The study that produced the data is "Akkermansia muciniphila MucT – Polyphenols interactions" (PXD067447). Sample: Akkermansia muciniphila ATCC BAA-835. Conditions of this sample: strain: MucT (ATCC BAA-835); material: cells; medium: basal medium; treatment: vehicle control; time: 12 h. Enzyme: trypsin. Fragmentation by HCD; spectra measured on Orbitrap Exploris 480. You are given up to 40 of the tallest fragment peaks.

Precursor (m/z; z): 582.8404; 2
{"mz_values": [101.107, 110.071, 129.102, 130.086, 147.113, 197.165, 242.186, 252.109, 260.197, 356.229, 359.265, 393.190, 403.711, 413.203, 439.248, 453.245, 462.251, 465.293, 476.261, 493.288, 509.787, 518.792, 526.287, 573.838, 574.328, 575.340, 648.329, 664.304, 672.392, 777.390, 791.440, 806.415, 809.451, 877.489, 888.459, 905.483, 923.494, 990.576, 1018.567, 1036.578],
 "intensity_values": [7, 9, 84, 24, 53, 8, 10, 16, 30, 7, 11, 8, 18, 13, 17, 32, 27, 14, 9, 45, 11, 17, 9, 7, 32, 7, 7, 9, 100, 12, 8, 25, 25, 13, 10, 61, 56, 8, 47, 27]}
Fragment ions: y1 +K at 147.113, y2 +L at 260.197, y3 +V at 359.265, y5 +SE at 575.340, y6 +P at 672.392, y7 +H at 809.451, y8 +N at 923.494, y8^2 at 462.251, y9 +I at 1036.578, y9^2 at 518.792, b2 +KI at 242.186, b3 +N at 356.229, b4 +H at 493.288, b7 +PSE at 806.415, b7^2 at 403.711, b8 +V at 905.483, b8^2 at 453.245, b9 +L at 1018.567, b9^2 at 509.787, y1-18 at 129.102, y1-17 at 130.086, y7-18 at 791.440, b4-17 at 476.261, b8-17 at 888.459, a1 at 101.107, a4 at 465.293, a8 at 877.489, a9 at 990.576, precursor-18^2 at 573.838, precursor-17^2 at 574.328, internal NH at 252.109, internal PSEV at 413.203, internal PSEVL at 526.287, immonium H at 110.071
Best hit: KINHPSEVLK, very strong
Monoisotopic mass: 1163.6663 Da; Share of listed intensity explained: 93%; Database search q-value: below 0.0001; Protein: 30S ribosomal protein S1 (Amuc_0247, B2UME1); Protein's organism: Akkermansia muciniphila; Observed mass: 1163.666 Da; Order not fixed by the main ion series: S6-E7